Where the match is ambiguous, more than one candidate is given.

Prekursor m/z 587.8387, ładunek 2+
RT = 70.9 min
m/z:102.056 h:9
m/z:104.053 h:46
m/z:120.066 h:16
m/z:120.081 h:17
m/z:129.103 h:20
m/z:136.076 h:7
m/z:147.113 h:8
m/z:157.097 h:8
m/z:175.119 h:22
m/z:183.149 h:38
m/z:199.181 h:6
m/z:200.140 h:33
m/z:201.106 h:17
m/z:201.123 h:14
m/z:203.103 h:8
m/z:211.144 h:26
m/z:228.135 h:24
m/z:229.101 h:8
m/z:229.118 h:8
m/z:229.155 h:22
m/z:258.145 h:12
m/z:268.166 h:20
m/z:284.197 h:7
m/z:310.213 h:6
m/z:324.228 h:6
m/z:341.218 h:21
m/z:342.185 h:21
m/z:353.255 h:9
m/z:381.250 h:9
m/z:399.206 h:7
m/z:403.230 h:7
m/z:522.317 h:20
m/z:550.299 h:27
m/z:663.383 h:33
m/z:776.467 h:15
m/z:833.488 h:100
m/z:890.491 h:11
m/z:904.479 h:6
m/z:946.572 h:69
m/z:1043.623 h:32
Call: MPLGLLFVER
How sure: 0.99
Other candidates: n/a
Matched intensity: 72%
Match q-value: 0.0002
Source protein: Neprilysin-like (LOC116290885, A0A6P8HBR9)
Order not shown by the fragments: V8-E9
Explained peaks: imm E (102.056); imm M (104.053); imm F (120.081); y1 (175.119); int PL-CO (183.149); a2 (201.106); int VE-CO (201.123); int PL (211.144); b2 (229.101); int VE (229.118); int PLG (268.166); int LGL (284.197); b3 (342.185); int PLGL (381.250); b4 (399.206); y3 (403.230); y9++ (522.317); y4 (550.299); y5 (663.383); y6 (776.467); y7 (833.488); y8 (946.572); y9 (1043.623)

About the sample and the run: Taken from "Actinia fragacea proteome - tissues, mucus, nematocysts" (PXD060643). Sample source (organism): Actinia fragacea. Sample conditions: extract: SDT buffer protein extract, trypsin digest. The digesting enzyme was trypsin. Mass spectrometer Q Exactive HF, fragmentation HCD.